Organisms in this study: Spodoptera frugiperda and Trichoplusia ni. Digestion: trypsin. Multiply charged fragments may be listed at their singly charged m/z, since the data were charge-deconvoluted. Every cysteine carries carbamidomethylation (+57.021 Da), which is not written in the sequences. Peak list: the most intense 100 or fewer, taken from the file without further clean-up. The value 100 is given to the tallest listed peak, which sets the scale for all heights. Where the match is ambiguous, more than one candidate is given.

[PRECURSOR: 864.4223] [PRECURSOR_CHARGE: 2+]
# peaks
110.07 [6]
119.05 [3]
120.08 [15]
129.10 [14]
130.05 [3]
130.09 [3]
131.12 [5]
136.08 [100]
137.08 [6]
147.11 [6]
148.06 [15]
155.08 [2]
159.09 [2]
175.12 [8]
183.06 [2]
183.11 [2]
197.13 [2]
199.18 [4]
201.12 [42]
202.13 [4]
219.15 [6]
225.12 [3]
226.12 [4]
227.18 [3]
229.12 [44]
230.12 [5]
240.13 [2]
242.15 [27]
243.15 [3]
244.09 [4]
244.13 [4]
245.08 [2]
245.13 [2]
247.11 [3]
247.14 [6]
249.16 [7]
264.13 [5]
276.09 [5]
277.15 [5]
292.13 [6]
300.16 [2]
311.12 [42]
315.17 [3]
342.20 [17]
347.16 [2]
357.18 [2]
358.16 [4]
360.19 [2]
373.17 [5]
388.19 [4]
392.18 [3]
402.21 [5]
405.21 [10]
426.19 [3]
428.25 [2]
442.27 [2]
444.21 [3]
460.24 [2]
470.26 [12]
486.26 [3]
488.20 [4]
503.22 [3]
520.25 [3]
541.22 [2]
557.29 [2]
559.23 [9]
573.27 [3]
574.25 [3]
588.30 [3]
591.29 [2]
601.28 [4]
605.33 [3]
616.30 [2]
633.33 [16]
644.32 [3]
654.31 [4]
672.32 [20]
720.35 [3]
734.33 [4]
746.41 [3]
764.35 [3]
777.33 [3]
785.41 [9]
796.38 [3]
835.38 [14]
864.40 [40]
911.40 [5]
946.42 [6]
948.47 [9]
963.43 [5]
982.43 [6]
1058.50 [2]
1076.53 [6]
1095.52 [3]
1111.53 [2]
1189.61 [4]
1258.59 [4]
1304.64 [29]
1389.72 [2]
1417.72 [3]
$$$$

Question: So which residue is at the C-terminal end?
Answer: The residue is glutamate (E).

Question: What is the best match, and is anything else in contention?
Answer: DIIQYIADKEDIYE
Assignment confidence: almost certain, 99%

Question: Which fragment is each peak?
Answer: y1 148.06, y2 311.12, y6 796.38, y7 911.40, y8 982.43, y9 1095.52, y10 1258.59, b2 229.12, b3 342.20, b4 470.26, b5 633.33, b6 746.41, b10 1189.61, b11 1304.64, b12 1417.72, y1-H2O 130.05, b5-NH3 616.30, a2 201.12, a5 605.33, internal II-CO 199.18, internal II 227.18, internal IQ 242.15, internal DK 244.13, internal ED 245.08, internal YI-CO 249.16, internal QY-CO 264.13, internal YI 277.15, internal QY 292.13, internal IAD 300.16, internal ADK 315.17, internal EDI 358.16, internal DKE 373.17, internal DIY 392.18, internal IQY 405.21, internal IADK 428.25, internal ADKE 444.21, internal KEDI 486.26, internal DKED 488.20, imm Y 136.08, imm Y iso1 137.08, a2 iso1 202.13, b2 iso1 230.12, internal IQ iso1 243.15

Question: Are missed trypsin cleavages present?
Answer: The number of missed sites is 1: after K9.

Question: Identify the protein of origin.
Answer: Acyl carrier protein (SFRICE_009312, A0A2H1VQN8, Spodoptera frugiperda), residues 140 to 153; it is shared, with other genes numbering 1.

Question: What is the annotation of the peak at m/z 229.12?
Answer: m/z 229.12 is b2: the first 2 residues (DI), charge 1+.

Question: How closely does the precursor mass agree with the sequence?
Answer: The calculated m/z comes out at 864.4224, for an error of -0.1 ppm.